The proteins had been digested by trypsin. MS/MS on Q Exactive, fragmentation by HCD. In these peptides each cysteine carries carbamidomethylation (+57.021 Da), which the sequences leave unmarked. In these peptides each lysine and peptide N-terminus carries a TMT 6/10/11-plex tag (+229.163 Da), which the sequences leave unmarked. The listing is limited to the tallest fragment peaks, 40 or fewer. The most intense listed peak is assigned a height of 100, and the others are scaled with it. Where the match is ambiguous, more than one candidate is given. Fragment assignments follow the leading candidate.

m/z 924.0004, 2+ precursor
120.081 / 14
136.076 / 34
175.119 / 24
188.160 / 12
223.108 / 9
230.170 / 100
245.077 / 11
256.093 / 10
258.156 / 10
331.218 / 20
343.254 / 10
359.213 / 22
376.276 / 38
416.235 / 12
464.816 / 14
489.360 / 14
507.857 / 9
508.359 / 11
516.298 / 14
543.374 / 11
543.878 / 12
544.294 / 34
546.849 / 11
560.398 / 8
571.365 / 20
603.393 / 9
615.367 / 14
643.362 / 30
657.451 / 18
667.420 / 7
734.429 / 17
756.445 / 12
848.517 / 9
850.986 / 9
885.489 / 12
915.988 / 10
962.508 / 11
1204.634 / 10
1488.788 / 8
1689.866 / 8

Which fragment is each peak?
175.12  y1
962.51  y8
1204.63  y10
1488.79  y13
359.21  b1
416.24  b2
544.29  b3
643.36  b4
756.45  b5
885.49  b6
331.22  a1
516.30  a3
615.37  a4
230.17  whole tag

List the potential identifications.
1. EGQVLECSLINSIR - secure, 99%